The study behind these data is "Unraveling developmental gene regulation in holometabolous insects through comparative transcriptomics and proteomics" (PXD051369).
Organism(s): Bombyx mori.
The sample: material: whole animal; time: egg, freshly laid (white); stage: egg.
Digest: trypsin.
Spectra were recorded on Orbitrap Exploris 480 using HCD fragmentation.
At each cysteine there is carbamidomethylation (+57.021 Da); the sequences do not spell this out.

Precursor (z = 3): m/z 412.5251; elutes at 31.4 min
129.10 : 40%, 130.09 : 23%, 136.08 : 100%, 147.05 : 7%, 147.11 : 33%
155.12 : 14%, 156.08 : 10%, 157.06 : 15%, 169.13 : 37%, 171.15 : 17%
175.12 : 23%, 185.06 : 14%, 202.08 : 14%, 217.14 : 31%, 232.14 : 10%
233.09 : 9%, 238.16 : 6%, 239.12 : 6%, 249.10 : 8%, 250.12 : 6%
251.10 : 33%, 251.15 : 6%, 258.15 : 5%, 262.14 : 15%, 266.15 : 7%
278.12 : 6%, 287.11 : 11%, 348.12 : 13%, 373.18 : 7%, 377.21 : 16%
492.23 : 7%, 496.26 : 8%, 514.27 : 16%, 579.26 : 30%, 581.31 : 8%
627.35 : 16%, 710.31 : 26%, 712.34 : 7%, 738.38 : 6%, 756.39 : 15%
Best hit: SNDYELHTEK
Confidence: 99%
Molecular formula: C52H78N14O21; Theoretical neutral mass: 1234.5466 Da; Error: +5.6 ppm; Explained intensity: 45%; Bonds covered: 6 of 9; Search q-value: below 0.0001; Observed mass: 1234.553 Da; Order not fixed by the main ion series: S1-N2, D3-Y4, T8-E9
Annotated peaks: {"y1-H2O+": 129.10, "y1-NH3+": 130.09, "imm. Y": 136.08, "y1+": 147.11, "b2-NH3+": 185.06, "b2+": 202.08, "y2-H2O+": 258.15, "y3+": 377.21, "y4-H2O+": 496.26, "y4+": 514.27, "y5+": 627.35, "y6-H2O+": 738.38, "y6+": 756.39}